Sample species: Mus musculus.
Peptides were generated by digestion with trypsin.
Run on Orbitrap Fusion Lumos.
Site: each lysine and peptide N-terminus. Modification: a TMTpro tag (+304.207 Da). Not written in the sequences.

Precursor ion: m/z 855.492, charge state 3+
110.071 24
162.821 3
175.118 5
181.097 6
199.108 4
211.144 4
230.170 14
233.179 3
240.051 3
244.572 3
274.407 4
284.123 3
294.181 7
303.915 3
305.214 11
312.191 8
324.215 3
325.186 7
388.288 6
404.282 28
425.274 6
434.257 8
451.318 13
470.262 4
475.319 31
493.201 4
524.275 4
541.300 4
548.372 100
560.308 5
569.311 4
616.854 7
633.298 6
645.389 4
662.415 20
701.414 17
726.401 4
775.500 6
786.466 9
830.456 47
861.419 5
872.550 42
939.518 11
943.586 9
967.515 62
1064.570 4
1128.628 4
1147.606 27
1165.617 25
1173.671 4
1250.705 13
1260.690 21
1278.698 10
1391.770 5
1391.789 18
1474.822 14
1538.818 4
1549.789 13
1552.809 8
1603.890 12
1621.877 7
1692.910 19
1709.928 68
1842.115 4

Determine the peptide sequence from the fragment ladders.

For precursor m/z 855.492 and charge 3+: neutral mass 2563.454 Da.

y series read C-terminus first; origin at water plus a proton (19.018):
y1 451.318: +432.300 = K(+304.21)
y2 548.372: +97.054 = P
y3 662.415: +114.043 = N
y4 775.500: +113.085 = L/I
y5 872.550: +97.050 = P
y6 943.586: +71.036 = A
y8 1173.671: +230.085 = a gap that may be E + T (this step gives no order)
What remains between the final y ion and the whole peptide (MH+)? 1390.79 = residues left unassigned

b series from the N-terminal end, starting value H+ (1.007):
b1 404.282: +403.275 = V with the terminal +304.21
b2 475.319: +71.037 = A
b4 701.414: +226.095 = a gap that may be E + P (this step gives no order)
b5 830.456: +129.042 = E
b6 967.515: +137.059 = H
b7 1064.570: +97.055 = P
b8 1165.617: +101.047 = T
b9 1278.698: +113.081 = L/I
b10 1391.789: +113.091 = L/I
b12 1621.877: +230.088 = a gap that may be E + T (this step gives no order)
b13 1692.910: +71.033 = A

Sequence with mass gaps: VA<gap 226.095>EHPTLL<gap 230.088>APLNPK. I and L are not distinguished.

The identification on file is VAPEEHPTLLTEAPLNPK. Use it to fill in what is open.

The gap of 226.095 is PE, calculated 226.095.
The gap of 230.088 is TE, calculated 230.090.
Calculated mass 2563.451 Da; observed 2563.454 Da.

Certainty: 0.99
What each peak is: 451.318 y1, 548.372 y2, 662.415 y3, 775.500 y4, 872.550 y5, 943.586 y6, 1173.671 y8, 404.282 b1, 475.319 b2, 701.414 b4, 830.456 b5, 967.515 b6, 1064.570 b7, 1165.617 b8, 1278.698 b9, 1391.789 b10, 1621.877 b12, 1692.910 b13, 645.389 y3-NH3, 1147.606 b8-H2O, 1260.690 b9-H2O, 1474.822 b11-H2O, 939.518 a6, 1250.705 a9, 181.097 int. PT-H2O, 199.108 int. PT, 211.144 int. PL, 294.181 int. PTL-H2O, 312.191 int. PTL, 325.186 int. PLN, 425.274 int. PTLL, 493.201 int. PEEH, 110.071 immonium H, 305.214 whole tag